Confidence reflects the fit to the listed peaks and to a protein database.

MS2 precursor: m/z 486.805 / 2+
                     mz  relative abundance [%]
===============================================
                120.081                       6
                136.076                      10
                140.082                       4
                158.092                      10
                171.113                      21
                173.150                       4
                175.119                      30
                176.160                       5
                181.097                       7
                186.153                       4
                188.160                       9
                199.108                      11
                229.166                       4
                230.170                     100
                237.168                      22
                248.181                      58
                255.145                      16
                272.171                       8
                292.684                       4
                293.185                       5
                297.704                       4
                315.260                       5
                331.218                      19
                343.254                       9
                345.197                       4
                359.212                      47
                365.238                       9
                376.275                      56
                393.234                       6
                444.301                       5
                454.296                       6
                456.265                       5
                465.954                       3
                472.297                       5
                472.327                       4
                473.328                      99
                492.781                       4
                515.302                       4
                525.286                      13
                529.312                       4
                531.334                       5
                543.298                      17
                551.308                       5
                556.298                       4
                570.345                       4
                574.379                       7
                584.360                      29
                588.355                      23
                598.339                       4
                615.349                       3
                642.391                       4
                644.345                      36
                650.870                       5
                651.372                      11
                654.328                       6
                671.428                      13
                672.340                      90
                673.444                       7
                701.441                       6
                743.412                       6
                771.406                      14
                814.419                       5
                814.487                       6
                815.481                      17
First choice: [TMT6plex]-TISGIPR (0.90)
Monoisotopic mass: 971.5967 Da
Cleavages seen: 6 of 6
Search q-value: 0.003
Neutral mass: 971.595 Da
Peak labels:
intact tag	230.170
y1	175.119
b4	588.355
b1	331.218
y2-NH3	255.145
y1-NH3	158.092
y2	272.171
a5	673.444
b5	701.441
b2	444.301
b3	531.334
y5	529.312
b4-H2O	570.345
y6	642.391

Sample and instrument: Sample origin: Homo sapiens. Recorded for this sample: material: lung tissue; clinical group: never-smoker lung adenocarcinoma without EGFR or ALK alteration; extract: tryptic peptides, high-pH reversed-phase fraction, global proteome; fraction: 1. Proteolysis was carried out with trypsin. Instrument and fragmentation method: Q Exactive, HCD.